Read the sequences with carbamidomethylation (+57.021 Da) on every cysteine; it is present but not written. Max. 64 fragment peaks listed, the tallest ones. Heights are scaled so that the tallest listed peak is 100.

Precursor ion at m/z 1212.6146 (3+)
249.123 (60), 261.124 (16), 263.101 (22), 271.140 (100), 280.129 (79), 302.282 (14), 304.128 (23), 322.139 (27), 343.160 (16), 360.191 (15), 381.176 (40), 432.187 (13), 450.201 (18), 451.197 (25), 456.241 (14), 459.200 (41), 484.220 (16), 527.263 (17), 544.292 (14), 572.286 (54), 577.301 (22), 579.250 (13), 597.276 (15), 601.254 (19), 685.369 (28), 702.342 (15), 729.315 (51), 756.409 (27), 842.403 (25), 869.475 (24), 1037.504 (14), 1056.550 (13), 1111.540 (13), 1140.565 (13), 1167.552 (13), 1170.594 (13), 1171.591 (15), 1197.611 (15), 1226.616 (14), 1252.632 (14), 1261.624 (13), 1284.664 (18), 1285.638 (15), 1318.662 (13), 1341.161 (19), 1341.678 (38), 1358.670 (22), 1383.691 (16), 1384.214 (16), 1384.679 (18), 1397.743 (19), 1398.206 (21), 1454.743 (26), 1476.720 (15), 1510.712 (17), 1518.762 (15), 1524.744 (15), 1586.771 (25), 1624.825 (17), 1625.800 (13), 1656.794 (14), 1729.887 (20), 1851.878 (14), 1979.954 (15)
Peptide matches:
1) AAQMGILALM(+15.99)VHEELNNKPYVINDLLGAGYTFN | very high, 99%
PTMs: oxidation on M10; Calculated monoisotopic mass: 3634.8164 Da; Share of listed intensity explained: 58%; Bonds covered: 16 of 32; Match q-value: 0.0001; Measured neutral mass: 3634.822 Da; Stretches of unproven order: A1-Q3, M4-G5, M10-H12, L15-N17, K18-I22, N23-D24, G27-A28, G29-Y30, F32-N33
Fragment matches:
249.123 60 TF internal
261.124 16 LM(+15.99) internal
263.101 22 y2-NH3
271.140 100 b3
280.129 79 y2
302.282 14 ?
304.128 23 GYT-H2O internal
322.139 27 GYT internal
343.160 16 IND internal
360.191 15 PYV internal
381.176 40 y3
432.187 13 ?
450.201 18 ?
451.197 25 ?
456.241 14 INDL internal
459.200 41 b5
484.220 16 ?
527.263 17 ?
544.292 14 a6
572.286 54 b6
577.301 22 ?
579.250 13 ?
597.276 15 ?
601.254 19 y5
685.369 28 b7
702.342 15 PYVIND internal
729.315 51 y7
756.409 27 b8
842.403 25 y8
869.475 24 b9
1037.504 14 ?
1056.550 13 ?
1111.540 13 b20-H2O++
1140.565 13 ?
1167.552 13 y11-NH3
1170.594 13 ?
1171.591 15 ?
1197.611 15 ?
1226.616 14 b22++
1252.632 14 b12
1261.624 13 ?
1284.664 18 ?
1285.638 15 ?
1318.662 13 ?
1341.161 19 b24++
1341.678 38 ?
1358.670 22 ?
1383.691 16 ?
1384.214 16 ?
1384.679 18 ?
1397.743 19 b25++
1398.206 21 ?
1454.743 26 ?
1476.720 15 ?
1510.712 17 b14
1518.762 15 ?
1524.744 15 ?
1586.771 25 ?
1624.825 17 ?
1625.800 13 ?
1656.794 14 ?
1729.887 20 ?
1851.878 14 b17
1979.954 15 ?

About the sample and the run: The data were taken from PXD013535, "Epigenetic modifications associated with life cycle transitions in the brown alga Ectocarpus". The sample is from Ectocarpus siliculosus. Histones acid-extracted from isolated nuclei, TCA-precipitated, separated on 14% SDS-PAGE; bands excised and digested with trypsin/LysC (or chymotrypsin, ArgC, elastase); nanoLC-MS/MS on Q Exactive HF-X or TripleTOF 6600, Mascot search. Sample conditions: strain: Ec32; material: histones from isolated nuclei; extract: acid-extracted histones, SDS-PAGE gel band, protease digest. The digesting enzyme was trypsin. Acquisition: HCD on Q Exactive HF-X.